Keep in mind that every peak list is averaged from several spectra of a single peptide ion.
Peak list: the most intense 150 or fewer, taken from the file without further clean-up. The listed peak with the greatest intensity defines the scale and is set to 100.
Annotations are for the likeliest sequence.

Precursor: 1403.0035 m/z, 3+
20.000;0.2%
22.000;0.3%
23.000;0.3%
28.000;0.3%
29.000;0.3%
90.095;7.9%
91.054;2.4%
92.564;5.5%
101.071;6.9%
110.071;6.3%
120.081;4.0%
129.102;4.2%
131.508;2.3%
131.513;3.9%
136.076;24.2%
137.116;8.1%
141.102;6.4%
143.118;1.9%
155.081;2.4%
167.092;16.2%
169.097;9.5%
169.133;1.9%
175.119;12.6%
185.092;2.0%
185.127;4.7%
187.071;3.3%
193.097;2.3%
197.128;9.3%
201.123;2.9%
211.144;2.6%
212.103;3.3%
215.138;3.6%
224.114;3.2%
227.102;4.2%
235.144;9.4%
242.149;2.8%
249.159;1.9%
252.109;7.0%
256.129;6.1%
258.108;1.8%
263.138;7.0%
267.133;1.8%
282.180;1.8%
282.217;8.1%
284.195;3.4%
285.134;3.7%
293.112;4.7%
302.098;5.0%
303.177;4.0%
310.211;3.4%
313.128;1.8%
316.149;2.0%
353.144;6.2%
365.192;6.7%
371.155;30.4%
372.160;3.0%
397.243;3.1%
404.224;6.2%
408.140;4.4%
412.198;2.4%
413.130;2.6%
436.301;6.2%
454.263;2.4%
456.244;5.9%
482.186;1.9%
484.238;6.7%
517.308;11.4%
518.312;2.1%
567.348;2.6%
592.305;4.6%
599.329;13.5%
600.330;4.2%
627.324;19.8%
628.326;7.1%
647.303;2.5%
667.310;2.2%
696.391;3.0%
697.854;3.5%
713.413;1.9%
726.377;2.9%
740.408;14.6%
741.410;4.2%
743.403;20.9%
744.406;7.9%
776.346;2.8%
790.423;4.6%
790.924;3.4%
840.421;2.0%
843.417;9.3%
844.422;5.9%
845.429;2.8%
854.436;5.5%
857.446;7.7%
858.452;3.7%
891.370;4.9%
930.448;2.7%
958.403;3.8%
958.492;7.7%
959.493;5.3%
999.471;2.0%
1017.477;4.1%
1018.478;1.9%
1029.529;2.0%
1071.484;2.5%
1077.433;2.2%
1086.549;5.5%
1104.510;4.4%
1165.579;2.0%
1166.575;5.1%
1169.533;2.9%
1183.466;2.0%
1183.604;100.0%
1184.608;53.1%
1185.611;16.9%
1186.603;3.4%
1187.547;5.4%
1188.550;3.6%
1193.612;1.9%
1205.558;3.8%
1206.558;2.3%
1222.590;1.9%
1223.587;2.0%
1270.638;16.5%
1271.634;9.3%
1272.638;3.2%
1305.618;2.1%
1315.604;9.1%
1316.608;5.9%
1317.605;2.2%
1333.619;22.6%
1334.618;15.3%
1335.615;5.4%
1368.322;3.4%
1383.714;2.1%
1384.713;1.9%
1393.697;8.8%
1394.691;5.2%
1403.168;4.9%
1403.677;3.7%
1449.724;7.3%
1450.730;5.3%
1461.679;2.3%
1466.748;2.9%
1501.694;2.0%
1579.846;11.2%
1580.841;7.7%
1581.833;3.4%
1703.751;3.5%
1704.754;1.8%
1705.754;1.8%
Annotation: 1086.55 = y10; 263.14 = b2; 843.42 = b7; 930.45 = b8; 1017.48 = b9; 1104.51 = b10; 1205.56 = b11; 1333.62 = b12; 667.31 = b12++; 1501.69 = b14; 1703.75 = b16; 1223.59 = y12-NH3; 999.47 = b9-H2O; 1187.55 = b11-H2O; 1315.60 = b12-H2O; 235.14 = a2; 1305.62 = a12; 101.07 = imm Q; 110.07 = imm H; 136.08 = imm Y; 844.42 = b7 isotope; 845.43 = b7 2nd isotope; 1018.48 = b9 isotope; 1188.55 = b11-H2O isotope; 1206.56 = b11 isotope; 1316.61 = b12-H2O isotope; 1317.61 = b12-H2O 2nd isotope; 1334.62 = b12 isotope; 1335.62 = b12 2nd isotope; 1704.75 = b16 isotope; 1705.75 = b16 2nd isotope
Match: YVIGHLC[+57.0215]SSSTQPASDIYEDEGILMISPGATNPELTQRG, probability 80% or YVIGHLC[+57.0215]SSSTQPASDIYEDEGILMISGPATNPELTQRG, probability 10%
The order of two neighbouring residues is in doubt.

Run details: The sample is from Escherichia coli. The fragments were produced by HCD.